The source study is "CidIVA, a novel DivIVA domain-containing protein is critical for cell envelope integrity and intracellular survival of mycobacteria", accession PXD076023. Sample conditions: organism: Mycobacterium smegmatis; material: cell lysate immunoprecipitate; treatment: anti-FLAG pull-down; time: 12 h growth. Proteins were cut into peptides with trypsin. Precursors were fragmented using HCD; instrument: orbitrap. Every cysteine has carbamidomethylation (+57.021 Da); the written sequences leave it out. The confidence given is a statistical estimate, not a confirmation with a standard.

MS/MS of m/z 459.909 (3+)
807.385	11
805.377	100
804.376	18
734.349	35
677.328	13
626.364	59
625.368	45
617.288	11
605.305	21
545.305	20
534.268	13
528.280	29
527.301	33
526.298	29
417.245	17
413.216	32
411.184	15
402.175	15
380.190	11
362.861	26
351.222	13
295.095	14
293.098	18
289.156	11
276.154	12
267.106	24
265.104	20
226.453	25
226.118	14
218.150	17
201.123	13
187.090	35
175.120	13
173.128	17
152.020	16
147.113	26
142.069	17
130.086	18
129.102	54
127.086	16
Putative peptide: GPEHLAEVQQAAK 0.99
Modifications: none; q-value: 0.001; Measured neutral mass: 1376.705 Da; Order not shown by the fragments: G1-L5, Q10-A11
Ion assignments:
m/z 127.086: a2
m/z 129.102: y1-H2O
m/z 130.086: y1-NH3
m/z 147.113: y1
m/z 201.123: y2-NH3
m/z 218.150: y2
m/z 417.245: y4
m/z 528.280: y5-NH3
m/z 534.268: b5
m/z 545.305: y5
m/z 605.305: b6
m/z 677.328: internal PEHLAE
m/z 734.349: b7